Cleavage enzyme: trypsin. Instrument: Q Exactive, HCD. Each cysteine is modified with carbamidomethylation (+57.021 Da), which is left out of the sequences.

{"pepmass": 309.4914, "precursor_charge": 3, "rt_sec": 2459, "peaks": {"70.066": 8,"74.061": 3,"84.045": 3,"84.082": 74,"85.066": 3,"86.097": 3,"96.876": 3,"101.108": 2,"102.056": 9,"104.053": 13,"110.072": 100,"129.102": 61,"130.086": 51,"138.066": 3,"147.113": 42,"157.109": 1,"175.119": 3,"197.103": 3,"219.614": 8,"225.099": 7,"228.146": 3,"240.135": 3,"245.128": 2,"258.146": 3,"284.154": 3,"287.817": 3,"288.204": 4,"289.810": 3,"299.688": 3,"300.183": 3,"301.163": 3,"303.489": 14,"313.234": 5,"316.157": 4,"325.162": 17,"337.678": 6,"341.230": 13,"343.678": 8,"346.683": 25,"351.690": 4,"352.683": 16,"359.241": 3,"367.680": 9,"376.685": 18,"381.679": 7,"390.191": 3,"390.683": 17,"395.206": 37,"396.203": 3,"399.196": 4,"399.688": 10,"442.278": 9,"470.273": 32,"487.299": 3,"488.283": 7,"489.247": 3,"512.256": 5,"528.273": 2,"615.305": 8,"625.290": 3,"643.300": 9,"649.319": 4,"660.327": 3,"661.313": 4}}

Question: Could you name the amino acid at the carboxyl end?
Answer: Lysine, i.e. K.

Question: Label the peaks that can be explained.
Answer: y1 = 147.113, y1^2+ = 74.061, y5 = 489.247, y5^2+ = 245.128, y7^2+ = 351.690, y8^2+ = 395.206, b2 = 225.099, b4^2+ = 219.614, b7 = 649.319, b7^2+ = 325.162, b8^2+ = 390.683, y1-H2O = 129.102, y1-NH3 = 130.086, b7-H2O^2+ = 316.157, b8-H2O^2+ = 381.679, a2 = 197.103, p-H2O^3+ = 303.489, int SGR = 301.163, Imm-P = 70.066, Imm-K-NH3 = 84.082, Imm-K = 101.108, Imm-M = 104.053, Imm-H = 110.072

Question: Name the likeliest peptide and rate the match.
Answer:
1) HSGRPGGMK (confidence 0.90)

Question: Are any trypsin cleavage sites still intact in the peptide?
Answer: No missed cleavages.

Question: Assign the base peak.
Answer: The annotation at m/z 110.072 is Imm-H, which stands for the immonium ion of histidine.

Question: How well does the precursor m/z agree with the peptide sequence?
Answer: The mass error is -3.1 ppm, as the calculated m/z is 309.4923.

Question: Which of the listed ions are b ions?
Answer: b2, b4, b7 and b8.